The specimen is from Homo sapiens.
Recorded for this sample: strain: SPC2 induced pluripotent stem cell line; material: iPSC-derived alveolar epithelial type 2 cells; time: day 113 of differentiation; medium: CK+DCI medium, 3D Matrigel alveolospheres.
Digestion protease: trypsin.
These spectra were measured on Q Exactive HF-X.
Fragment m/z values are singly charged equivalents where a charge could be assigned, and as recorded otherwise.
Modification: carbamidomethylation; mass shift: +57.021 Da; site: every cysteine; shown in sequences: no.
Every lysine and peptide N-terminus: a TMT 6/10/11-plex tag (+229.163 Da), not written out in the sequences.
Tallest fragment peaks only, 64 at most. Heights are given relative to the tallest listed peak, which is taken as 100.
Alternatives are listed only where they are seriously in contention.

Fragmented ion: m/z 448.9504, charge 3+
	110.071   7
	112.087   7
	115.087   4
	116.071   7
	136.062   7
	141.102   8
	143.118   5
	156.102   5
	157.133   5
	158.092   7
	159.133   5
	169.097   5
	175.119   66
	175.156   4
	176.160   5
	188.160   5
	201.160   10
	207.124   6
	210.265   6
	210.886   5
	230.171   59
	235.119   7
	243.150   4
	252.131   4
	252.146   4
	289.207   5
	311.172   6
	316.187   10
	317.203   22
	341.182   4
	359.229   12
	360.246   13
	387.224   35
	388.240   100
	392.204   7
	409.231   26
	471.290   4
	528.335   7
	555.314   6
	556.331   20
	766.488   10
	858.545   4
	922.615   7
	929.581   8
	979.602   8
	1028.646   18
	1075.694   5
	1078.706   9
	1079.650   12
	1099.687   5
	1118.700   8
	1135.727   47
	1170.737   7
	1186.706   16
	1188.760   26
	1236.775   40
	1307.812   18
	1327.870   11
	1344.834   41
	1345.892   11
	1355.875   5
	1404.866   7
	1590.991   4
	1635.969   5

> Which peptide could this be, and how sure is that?
#1 SPSKAVAAR 99%

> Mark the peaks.
y1 = 175.119; cleaved tag = 230.171; precursor = 1344.834; b1 = 317.203; b6 = 1028.646; b5 = 929.581; Imm-R-NH3 = 112.087; y1-NH3 = 158.092; b7 = 1099.687; a1 = 289.207; b4 = 858.545

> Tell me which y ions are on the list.
y1.

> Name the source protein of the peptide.
Protein transport protein Sec61 subunit beta (SEC61B, P60468), residues 17 to 25.

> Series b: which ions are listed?
b1, b4, b5, b6 and b7.

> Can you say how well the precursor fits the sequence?
The deviation from the calculated m/z of 448.9503 is +0.2 ppm.